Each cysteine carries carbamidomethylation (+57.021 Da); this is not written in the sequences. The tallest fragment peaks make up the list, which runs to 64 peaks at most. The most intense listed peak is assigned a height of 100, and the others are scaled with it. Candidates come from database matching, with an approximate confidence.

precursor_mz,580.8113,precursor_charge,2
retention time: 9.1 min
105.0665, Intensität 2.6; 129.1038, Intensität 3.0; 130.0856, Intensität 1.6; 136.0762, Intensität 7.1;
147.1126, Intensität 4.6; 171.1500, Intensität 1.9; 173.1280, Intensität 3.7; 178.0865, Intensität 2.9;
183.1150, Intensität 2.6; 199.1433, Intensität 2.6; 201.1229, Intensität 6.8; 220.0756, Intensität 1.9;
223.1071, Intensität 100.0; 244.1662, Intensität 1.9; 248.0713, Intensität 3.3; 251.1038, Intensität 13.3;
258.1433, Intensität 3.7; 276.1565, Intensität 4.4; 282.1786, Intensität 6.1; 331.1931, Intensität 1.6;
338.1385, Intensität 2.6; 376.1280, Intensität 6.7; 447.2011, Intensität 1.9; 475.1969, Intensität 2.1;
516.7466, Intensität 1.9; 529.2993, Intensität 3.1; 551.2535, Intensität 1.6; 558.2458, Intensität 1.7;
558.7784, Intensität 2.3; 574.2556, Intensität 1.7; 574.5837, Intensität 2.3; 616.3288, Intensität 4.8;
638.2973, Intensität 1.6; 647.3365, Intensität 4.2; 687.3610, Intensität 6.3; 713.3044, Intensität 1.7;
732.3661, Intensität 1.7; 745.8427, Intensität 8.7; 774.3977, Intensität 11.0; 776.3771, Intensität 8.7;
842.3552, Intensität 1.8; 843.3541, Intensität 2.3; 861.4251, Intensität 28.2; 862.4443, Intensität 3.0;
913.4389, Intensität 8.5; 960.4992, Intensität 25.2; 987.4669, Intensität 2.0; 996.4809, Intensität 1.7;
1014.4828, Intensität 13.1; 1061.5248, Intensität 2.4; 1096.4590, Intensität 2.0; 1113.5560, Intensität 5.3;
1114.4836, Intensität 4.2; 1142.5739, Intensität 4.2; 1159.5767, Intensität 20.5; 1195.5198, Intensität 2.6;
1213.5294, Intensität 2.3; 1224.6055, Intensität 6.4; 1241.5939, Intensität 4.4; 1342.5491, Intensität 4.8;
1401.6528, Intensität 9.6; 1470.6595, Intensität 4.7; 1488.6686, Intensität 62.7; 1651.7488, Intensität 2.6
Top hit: ISVSVNDAVEK
Conf.: high, 99%
Modifications: none
Precursor error: -0.4 ppm
Backbone bonds with an ion: 5 of 10
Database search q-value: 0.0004
Protein match: Uncharacterized protein (C3747_61g213, A0A2V2WSL4)
Protein's organism: Trypanosoma cruzi
Assignments: 130.0856 [y1-NH3], 147.1126 [y1], 173.1280 [a2], 183.1150 [b2-H2O], 201.1229 [b2], 258.1433 [y2-H2O], 276.1565 [y2], 282.1786 [b3-H2O], 774.3977 [y7], 861.4251 [y8], 960.4992 [y9]

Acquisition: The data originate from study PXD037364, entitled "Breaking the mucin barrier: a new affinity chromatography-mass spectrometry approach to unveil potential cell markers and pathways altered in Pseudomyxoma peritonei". Organisms in this study: Homo sapiens and Trypanosoma cruzi cruzi. The study develops an affinity chromatography protocol to deplete glycoproteins, albumin and immunoglobulins from mucinous pseudomyxoma peritonei tumours so that their proteome can be measured. Soft and hard mucin samples from low- and high-grade tumours were compared with control appendix and normal colon tissue by SWATH label-free quantification. Mucin homogenised, Con A then albumin/IgG depletion columns, acetone precipitation, EasyPep trypsin digestion; nanoLC on TripleTOF 6600+, pooled DDA runs for spectral library, samples by SWATH DIA. The digesting enzyme was trypsin. The instrument in this experiment was TripleTOF 6600.